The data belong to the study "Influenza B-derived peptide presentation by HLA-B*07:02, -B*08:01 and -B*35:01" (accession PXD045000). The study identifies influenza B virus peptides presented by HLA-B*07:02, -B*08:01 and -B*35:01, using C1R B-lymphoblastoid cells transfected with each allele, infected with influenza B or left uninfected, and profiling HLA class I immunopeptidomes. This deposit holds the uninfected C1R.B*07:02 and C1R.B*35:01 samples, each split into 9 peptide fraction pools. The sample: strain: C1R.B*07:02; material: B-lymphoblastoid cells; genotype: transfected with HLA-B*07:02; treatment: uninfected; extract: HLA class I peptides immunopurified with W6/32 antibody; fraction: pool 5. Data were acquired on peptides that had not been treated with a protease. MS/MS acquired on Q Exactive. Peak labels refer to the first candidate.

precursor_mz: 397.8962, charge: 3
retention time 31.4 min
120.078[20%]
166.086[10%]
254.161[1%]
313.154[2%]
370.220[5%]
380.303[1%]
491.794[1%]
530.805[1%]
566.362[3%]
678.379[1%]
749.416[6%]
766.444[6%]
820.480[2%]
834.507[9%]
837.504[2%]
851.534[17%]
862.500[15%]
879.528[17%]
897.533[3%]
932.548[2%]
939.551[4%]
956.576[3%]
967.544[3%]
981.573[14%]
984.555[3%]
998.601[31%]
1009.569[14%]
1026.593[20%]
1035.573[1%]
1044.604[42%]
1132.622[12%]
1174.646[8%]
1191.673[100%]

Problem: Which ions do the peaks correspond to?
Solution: 166.086 -> y1 | 254.161 -> b2 | 313.154 -> y2 | 566.362 -> b4 | 678.379 -> b5-NH3 | 749.416 -> b6-NH3 | 766.444 -> b6 | 851.534 -> a7 | 862.500 -> b7-NH3 | 879.528 -> b7 | 998.601 -> a8 | 1009.569 -> b8-NH3 | 1026.593 -> b8 | 1035.573 -> y8 | 1191.673 -> parent

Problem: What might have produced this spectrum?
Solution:
1) RPRREALFF | very strong

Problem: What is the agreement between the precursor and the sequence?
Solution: Calculated m/z 397.8964 implies an error of -0.4 ppm.